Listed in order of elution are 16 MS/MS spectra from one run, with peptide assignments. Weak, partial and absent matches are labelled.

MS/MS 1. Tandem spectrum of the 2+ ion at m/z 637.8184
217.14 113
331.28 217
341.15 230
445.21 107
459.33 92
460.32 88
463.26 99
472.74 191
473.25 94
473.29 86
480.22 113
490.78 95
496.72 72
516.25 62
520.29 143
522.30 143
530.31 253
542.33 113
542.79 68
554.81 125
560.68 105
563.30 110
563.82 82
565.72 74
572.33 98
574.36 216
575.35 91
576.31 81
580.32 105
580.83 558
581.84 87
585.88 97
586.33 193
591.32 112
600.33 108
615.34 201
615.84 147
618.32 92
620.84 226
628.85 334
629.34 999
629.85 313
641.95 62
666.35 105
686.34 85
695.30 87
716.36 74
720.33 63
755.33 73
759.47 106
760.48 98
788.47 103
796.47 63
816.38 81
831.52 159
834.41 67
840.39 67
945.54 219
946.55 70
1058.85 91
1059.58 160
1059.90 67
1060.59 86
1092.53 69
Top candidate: NTNDAK(+57.02)DQIAK, moderate, 75%
Peak assignments:
331.28	y3
445.21	b4
459.33	y4
516.25	b5
530.31	y9^2
574.36	y5
575.35	y5+i
580.83	y10^2
628.85	parent-18^2
759.47	y6
816.38	b7
945.54	y8
946.55	y8+i
1059.58	y9

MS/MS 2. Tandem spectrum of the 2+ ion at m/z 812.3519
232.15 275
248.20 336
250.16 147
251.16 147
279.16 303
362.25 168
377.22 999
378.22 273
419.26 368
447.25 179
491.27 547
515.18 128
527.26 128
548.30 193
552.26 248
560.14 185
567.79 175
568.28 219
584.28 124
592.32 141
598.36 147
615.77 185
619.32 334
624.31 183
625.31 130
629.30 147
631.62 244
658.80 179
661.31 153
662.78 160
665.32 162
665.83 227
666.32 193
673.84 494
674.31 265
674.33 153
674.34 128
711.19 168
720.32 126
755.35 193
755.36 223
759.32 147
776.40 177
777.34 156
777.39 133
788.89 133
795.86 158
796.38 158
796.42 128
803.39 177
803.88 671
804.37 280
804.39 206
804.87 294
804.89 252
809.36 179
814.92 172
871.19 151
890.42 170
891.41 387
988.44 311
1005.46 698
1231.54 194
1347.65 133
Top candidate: NYVNQNN(+0.98)NNEGNTK, very weak, 35% / NYVNQNNN(+0.98)NEGNTK, very weak, 25% / NYVNQN(+0.98)NNNEGNTK, very weak, 20% / NYVNQNNNN(+0.98)EGNTK, very weak, 15%
Protein match: Ras-like protein 1 (RAS1, P01119)
Peak assignments (best match):
248.20	y2
250.16	a2
362.25	y3
377.22	b3
378.22	b3+i
419.26	y4
491.27	b4
548.30	y5
619.32	b5
624.31	y11^2
673.84	y12^2
755.36	y13^2
759.32	y7-17
776.40	y7
803.39	parent-18^2
891.41	y8
988.44	y9-17
1005.46	y9

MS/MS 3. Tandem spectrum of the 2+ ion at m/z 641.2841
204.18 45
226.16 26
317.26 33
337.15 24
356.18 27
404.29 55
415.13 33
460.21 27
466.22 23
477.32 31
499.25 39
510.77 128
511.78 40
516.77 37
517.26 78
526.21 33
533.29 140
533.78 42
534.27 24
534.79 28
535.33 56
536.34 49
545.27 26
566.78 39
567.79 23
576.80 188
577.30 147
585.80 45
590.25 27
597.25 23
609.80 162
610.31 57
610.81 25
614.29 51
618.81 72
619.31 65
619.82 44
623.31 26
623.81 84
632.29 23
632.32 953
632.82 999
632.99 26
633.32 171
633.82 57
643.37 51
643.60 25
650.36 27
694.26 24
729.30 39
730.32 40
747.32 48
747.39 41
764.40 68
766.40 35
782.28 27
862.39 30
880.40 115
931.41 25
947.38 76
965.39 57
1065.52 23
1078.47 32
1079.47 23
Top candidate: ESK(+57.02)DDDMSLGK, moderate, 75%
Peak assignments:
204.18	y2
317.26	y3
404.29	y4
499.25	b4-18
517.26	b4
533.29	y9^2
535.33	y5
576.80	y10^2
614.29	b5-18
650.36	y6
729.30	b6-18
730.32	b6-17
747.32	b6
862.39	y8-18
880.40	y8
947.38	b8-18
965.39	b8
1065.52	y9
1078.47	b9
1079.47	b9+i

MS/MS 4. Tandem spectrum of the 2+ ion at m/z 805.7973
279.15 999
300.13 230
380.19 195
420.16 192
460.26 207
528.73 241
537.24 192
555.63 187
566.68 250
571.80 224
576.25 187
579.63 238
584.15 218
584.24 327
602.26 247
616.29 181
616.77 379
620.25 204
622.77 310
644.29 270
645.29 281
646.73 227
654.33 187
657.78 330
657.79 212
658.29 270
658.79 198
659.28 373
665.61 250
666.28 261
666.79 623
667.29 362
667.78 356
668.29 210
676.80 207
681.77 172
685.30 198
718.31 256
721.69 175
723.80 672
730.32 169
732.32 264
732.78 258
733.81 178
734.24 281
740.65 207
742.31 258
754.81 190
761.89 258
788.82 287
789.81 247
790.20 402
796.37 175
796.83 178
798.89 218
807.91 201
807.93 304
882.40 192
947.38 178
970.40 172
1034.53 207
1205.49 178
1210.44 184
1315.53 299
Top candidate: DQYEQDHEDATME, strong, 95%
PTMs: none
Protein match: Hsp90 co-chaperone Cdc37 (CDC37, P06101)
Cleavage: one end was not made by the enzyme
Peak assignments:
279.15	y2
380.19	y3
666.79	b11^2
796.83	parent-18^2
947.38	y8
1315.53	b11-17

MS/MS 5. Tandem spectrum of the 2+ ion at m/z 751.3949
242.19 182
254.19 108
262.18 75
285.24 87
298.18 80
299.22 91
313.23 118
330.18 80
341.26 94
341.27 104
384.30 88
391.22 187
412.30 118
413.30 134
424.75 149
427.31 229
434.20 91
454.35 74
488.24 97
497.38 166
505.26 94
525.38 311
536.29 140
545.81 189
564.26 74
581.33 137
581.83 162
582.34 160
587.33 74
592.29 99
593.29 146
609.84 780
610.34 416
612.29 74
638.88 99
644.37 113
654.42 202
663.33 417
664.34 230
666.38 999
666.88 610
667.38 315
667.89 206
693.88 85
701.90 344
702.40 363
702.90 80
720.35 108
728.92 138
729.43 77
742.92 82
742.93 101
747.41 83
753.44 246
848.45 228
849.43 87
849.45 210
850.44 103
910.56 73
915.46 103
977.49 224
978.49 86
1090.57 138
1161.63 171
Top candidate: VALGALEK(+57.02)ASNEDK, moderate, 75%
Peak assignments:
262.18	y2
313.23	a4
341.27	b4
384.30	a5
391.22	y3
412.30	b5
424.75	y7^2
488.24	y4-17
497.38	a6
505.26	y4
525.38	b6
545.81	y9^2
581.33	y10^2
592.29	y5
609.84	y11^2
654.42	b7
663.33	y6
664.34	y6+i
666.38	y12^2
701.90	y13^2
848.45	y7
849.43	y7+i
910.56	b9
977.49	y8
978.49	y8+i
1090.57	y9
1161.63	y10

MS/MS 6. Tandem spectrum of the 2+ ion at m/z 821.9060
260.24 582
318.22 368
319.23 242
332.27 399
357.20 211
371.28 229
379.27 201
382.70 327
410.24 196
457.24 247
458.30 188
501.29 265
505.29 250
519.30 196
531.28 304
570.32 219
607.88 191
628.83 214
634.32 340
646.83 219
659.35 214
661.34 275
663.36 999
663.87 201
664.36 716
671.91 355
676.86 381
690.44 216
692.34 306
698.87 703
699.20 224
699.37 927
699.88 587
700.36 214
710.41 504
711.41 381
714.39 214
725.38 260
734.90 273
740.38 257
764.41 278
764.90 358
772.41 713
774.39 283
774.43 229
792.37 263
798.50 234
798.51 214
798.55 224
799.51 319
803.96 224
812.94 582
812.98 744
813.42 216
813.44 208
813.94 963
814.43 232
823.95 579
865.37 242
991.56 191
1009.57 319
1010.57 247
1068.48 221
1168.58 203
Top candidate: VFASNDGGK(+57.02)SFSEIK, moderate, 70%
Peak assignments:
260.24	y2
318.22	b3
371.28	y3-18
501.29	b5-18
505.29	y9^2
519.30	b5
634.32	b6
663.36	y12^2
698.87	y13^2
710.41	y6
772.41	y14^2
812.98	parent-18^2
991.56	y9-18
1009.57	y9
1010.57	y9+i

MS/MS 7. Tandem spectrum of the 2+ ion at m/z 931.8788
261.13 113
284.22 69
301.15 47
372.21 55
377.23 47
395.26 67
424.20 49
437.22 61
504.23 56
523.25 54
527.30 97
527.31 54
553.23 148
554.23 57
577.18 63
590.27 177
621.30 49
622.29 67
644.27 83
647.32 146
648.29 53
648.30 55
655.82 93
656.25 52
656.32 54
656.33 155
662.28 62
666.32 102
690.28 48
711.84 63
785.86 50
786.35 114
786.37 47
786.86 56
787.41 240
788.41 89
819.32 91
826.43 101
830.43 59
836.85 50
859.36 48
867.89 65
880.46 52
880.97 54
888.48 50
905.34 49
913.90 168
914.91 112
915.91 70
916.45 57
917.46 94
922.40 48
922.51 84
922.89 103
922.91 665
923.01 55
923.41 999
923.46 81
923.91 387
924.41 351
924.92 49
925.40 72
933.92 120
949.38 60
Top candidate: not identified

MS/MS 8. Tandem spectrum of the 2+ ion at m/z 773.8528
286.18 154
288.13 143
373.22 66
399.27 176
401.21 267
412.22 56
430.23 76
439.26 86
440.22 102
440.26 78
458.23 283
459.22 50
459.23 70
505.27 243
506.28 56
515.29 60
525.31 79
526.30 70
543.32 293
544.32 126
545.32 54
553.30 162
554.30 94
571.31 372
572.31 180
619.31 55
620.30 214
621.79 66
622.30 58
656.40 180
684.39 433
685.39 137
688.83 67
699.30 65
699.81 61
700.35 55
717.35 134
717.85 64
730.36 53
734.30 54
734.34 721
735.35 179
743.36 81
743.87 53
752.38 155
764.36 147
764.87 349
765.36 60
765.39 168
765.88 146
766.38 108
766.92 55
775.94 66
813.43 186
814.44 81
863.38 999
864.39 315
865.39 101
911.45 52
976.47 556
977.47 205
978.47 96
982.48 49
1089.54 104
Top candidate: LGDDGLIENN(+0.98)NTDR, very weak, 35% / LGDDGLIEN(+0.98)NNTDR, very weak, 35% / LGDDGLIENNN(+0.98)TDR, very weak, 25%
Protein match: Vacuolar protein sorting/targeting protein VPS10 (PEP1, P32319)
Peak assignments (best match):
286.18	b3
401.21	b4
430.23	a5
440.22	b5-18
458.23	b5
459.22	b5+i
505.27	y4
506.28	y4+i
543.32	a6
553.30	b6-18
571.31	b6
572.31	b6+i
620.30	y5
656.40	a7
684.39	b7
685.39	b7+i
688.83	y12^2
717.35	y6-17 or y13^2
734.34	y6
735.35	y6+i
764.87	parent-18^2
813.43	b8
814.44	b8+i
863.38	y7
864.39	y7+i
976.47	y8
977.47	y8+i
1089.54	y9

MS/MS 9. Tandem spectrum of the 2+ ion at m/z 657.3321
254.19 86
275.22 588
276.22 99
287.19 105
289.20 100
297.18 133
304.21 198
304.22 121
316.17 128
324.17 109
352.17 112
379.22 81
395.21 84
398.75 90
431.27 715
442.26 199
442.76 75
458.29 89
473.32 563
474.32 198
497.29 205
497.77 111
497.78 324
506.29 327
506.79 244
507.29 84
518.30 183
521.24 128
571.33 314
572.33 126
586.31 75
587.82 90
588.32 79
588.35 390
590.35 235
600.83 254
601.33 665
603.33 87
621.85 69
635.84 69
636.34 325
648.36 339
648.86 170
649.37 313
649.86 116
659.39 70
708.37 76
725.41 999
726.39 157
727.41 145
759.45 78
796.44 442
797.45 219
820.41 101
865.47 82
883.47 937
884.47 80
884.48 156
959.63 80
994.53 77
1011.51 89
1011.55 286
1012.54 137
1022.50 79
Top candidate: (+26.02)-IYQSAHDAINR, strong, 90%
PTMs: an acetaldehyde adduct on the N-terminus
Protein match: Long-chain-fatty-acid--CoA ligase 1 (FAA1, P30624)
Peak assignments:
275.22	a2
289.20	y2
398.75	y7^2
431.27	b3
442.26	y8^2
473.32	y4
474.32	y4+i
506.29	y9^2
518.30	b4
571.33	b5-18 or y5-17
587.82	y10^2
588.35	y5
648.36	parent-18^2
725.41	y6
796.44	y7
797.45	y7+i
865.47	y8-18
883.47	y8
884.47	y8+i
994.53	y9-17
1011.55	y9
1012.54	y9+i

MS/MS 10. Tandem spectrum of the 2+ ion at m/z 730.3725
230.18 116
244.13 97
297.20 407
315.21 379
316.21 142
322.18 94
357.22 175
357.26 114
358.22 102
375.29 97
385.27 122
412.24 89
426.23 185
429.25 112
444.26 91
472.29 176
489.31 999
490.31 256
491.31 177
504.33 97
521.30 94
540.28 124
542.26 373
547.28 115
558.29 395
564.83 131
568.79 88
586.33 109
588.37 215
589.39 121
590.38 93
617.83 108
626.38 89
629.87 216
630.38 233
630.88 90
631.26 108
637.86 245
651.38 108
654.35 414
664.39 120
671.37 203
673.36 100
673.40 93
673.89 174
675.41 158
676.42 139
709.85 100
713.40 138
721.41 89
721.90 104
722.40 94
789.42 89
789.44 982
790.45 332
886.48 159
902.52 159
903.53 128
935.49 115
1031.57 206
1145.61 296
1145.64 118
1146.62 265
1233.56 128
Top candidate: NSINEINSVNN(+0.98)LK, moderate, 80% / NSINEINSVN(+0.98)NLK, very weak, 15%
Protein match: Protein SLM4 (SLM4, P38247)
Peak assignments (best match):
297.20	b3-18
315.21	b3
357.22	y3-18
375.29	y3
412.24	b4-17
429.25	b4
472.29	y4-17
489.31	y4
490.31	y4+i
540.28	b5-18
558.29	b5
588.37	y5
629.87	y11^2
654.35	b6-17
671.37	b6
673.36	y12^2
675.41	y6
721.41	parent-18^2
789.44	y7
790.45	y7+i
902.52	y8
1031.57	y9
1145.61	y10

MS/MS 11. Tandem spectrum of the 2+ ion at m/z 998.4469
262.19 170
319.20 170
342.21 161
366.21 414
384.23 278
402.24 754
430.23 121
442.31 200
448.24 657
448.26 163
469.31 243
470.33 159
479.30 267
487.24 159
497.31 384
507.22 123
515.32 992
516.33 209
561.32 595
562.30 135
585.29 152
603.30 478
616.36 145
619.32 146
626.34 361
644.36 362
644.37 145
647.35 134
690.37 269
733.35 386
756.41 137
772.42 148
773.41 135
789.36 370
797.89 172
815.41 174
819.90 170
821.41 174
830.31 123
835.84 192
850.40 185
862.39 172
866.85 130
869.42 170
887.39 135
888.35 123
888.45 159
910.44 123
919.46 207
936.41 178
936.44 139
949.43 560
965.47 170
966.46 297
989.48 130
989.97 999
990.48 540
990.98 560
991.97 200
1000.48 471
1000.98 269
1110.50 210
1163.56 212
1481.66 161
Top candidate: SAGSVIEQDGSSGMEIEN(+0.98)GK, strong, 90%
PTMs: deamidation on N18
Protein match: Manganese transporter SMF1 (SMF1, P38925)
Peak assignments:
319.20	y3
384.23	b5-18
402.24	b5
430.23	y4-18
448.24	y4
487.24	a6
497.31	b6-18
515.32	b6
516.33	b6+i
561.32	y5
562.30	y5+i
616.36	a7
626.34	b7-18
644.36	b7
690.37	y6
772.42	b8
797.89	y15^2
821.41	y7
869.42	b9-18
887.39	b9
919.46	y18^2
965.47	y9
989.48	parent-18^2
1481.66	y14

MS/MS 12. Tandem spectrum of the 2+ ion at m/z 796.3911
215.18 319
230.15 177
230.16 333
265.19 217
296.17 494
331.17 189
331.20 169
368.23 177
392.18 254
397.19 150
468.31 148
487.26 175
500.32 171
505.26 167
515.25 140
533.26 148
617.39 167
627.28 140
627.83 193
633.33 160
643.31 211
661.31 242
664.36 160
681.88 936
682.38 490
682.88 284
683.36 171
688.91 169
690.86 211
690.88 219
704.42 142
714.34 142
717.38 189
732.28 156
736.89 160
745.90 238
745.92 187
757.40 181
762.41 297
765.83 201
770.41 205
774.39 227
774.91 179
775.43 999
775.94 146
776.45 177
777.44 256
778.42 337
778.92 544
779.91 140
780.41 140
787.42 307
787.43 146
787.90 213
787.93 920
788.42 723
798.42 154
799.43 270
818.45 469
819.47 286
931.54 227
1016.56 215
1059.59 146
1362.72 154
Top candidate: TQTN(+0.98)SQINSIEDIK, strong, 95%
PTMs: deamidation on N4
Protein match: Vacuolar protein sorting-associated protein 45 (VPS45, P38932)
Peak assignments:
230.16	b2
331.17	b3
487.26	y4-17
505.26	a5
515.25	b5-18
533.26	b5
617.39	y5
633.33	a6
643.31	b6-18
661.31	b6
681.88	y12^2
704.42	y6
745.90	y13^2
757.40	b7-17
774.39	b7
787.42	parent-18^2
818.45	y7
819.47	y7+i
931.54	y8
1059.59	y9
1362.72	y12

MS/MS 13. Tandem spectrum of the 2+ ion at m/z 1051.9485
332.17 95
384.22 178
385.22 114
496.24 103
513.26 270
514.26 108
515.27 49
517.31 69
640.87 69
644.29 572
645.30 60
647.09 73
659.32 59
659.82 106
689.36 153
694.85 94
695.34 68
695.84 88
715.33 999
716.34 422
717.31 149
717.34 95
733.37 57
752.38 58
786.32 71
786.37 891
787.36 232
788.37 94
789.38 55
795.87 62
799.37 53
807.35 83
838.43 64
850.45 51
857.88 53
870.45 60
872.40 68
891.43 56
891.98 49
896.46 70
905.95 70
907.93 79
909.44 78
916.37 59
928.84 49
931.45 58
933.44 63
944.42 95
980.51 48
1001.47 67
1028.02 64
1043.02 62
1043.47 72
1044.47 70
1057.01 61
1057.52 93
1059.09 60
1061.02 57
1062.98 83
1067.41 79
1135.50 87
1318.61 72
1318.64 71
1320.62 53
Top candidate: (+26.02)-IDEEMAAPSSDGNAGDDNLR, weak, 40%
Peak assignments:
384.22	b3
496.24	b4-17
513.26	b4
514.26	b4+i
517.31	y4
644.29	b5
645.30	b5+i
659.32	y13^2
689.36	y6
694.85	y14^2
715.33	b6
716.34	b6+i
786.37	b7
787.36	b7+i
795.87	y16^2
931.45	y9
1043.02	parent-18^2
1057.52	b10

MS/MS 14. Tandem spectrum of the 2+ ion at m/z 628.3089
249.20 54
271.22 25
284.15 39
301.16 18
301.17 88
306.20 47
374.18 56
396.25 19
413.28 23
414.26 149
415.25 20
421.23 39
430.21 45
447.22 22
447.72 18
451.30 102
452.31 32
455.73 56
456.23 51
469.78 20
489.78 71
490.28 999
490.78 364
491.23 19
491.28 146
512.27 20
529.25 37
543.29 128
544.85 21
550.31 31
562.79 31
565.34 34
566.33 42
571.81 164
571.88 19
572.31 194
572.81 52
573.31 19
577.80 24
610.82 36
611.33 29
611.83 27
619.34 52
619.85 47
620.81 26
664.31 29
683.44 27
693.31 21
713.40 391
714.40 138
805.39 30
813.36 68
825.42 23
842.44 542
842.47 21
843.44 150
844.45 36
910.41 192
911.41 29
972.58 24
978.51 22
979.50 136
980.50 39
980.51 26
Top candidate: LYHEFN(+0.98)YIR, very strong, 98%
PTMs: deamidation on N6
Protein match: V-type proton ATPase subunit d (VMA6, P32366)
Peak assignments:
249.20	a2
271.22	y2-17
396.25	b3-18
414.26	b3
415.25	b3+i
451.30	y3
452.31	y3+i
490.28	y7^2
543.29	b4
566.33	y4
571.81	y8^2
619.34	parent-18^2
713.40	y5
714.40	y5+i
805.39	b6
825.42	y6-17
842.44	y6
979.50	y7
980.50	y7+i

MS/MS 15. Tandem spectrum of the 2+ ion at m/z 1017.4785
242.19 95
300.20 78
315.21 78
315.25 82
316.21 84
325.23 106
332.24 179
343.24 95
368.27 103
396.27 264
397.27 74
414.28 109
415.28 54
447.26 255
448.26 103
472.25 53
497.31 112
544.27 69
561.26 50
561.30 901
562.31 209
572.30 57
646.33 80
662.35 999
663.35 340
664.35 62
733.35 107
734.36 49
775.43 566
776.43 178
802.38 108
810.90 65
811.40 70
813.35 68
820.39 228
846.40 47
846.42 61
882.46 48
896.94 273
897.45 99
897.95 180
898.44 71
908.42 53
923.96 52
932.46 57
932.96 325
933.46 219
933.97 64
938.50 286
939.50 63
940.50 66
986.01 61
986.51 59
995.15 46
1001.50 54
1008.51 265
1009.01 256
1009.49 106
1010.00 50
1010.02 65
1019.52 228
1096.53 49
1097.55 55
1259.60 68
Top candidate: AVATAM(+15.99)N(+0.98)GSYLYITNDQGK, strong, 95%
PTMs: oxidation on M6 and deamidation on N7
Protein match: Vacuolar protein sorting/targeting protein VPS10 (PEP1, P32319)
Peak assignments:
242.19	b3
315.25	a4 or y3-17
325.23	b4-18
332.24	y3
343.24	b4
396.27	b5-18
414.28	b5
447.26	y4
448.26	y4+i
561.30	y5 or b6
662.35	y6
663.35	y6+i
733.35	b8
734.36	b8+i
775.43	y7
776.43	y7+i
802.38	b9-18
810.90	y14^2
820.39	b9
846.42	y15^2
896.94	y16^2
932.46	y17^2
938.50	y8
939.50	y8+i
1008.51	parent-18^2
1096.53	b11
1259.60	b12

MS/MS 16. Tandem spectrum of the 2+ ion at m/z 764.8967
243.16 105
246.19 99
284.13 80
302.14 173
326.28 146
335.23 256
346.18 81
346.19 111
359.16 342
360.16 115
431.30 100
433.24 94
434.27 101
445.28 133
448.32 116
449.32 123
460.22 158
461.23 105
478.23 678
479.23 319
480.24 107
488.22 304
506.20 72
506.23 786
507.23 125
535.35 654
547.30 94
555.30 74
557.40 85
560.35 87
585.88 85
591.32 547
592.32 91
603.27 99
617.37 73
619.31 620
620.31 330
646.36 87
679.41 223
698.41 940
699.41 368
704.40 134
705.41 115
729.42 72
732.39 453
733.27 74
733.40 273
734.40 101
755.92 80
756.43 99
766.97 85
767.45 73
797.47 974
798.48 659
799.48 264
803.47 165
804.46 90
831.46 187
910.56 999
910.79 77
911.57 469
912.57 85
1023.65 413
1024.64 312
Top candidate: N(+0.98)GEGFLLVYSITSK, strong, 85%
PTMs: deamidation on N1
Protein match: Ras-like protein 2 (RAS2, P01120)
Peak assignments:
284.13	b3-18
302.14	b3
335.23	y3
359.16	b4
360.16	b4+i
431.30	y4-17
448.32	y4
478.23	a5
488.22	b5-18
506.23	b5
507.23	b5+i
535.35	y5
585.88	y10^2
591.32	a6
619.31	b6
620.31	b6+i
698.41	y6
699.41	y6+i
704.40	a7
732.39	b7
733.27	b7+i
755.92	parent-18^2
797.47	y7
803.47	a8
831.46	b8
910.56	y8
1023.65	y9
1024.64	y9+i

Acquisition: The sample was sourced from Saccharomyces cerevisiae. Sample conditions: strain: BY4741; material: isolated vacuoles; genotype: vps35 deletion; time: stationary phase. Protease used: trypsin. Fragment tolerance: 0.5 m/z.